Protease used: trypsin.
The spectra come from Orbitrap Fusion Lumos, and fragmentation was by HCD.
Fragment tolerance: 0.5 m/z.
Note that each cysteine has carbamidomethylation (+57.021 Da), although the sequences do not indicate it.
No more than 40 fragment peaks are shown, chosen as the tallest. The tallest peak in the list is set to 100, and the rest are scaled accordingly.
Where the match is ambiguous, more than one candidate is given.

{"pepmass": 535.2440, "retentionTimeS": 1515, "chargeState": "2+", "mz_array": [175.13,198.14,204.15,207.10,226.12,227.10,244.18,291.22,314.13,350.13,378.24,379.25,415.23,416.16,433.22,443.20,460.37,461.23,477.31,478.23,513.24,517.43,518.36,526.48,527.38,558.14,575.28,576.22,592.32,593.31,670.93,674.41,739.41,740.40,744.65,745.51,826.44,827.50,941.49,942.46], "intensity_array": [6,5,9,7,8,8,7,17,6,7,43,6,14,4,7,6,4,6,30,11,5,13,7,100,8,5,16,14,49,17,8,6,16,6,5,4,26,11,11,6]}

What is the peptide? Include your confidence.
QDSFDVSSGK (confidence 99%)

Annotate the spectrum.
y(2) 204.15
b(2)-H2O 226.12
b(2)-NH3 227.10
b(2) 244.18
y(3) 291.22
b(3)-NH3 314.13
y(4) 378.24
y(4) iso1 379.25
b(4)-NH3 461.23
y(5) 477.31
b(4) 478.23
parent-H2O++ 526.48
b(5)-H2O or y(6)-NH3 575.28
y(6) 592.32
b(5) 593.31
b(6)-H2O 674.41
y(7) 739.41
y(7) iso1 740.40
y(8) 826.44
y(8) iso1 827.50
y(9) 941.49
y(9) iso1 942.46

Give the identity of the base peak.
m/z 526.48 represents parent-H2O++, namely the whole peptide after loss of water.

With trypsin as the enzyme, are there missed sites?
It has none.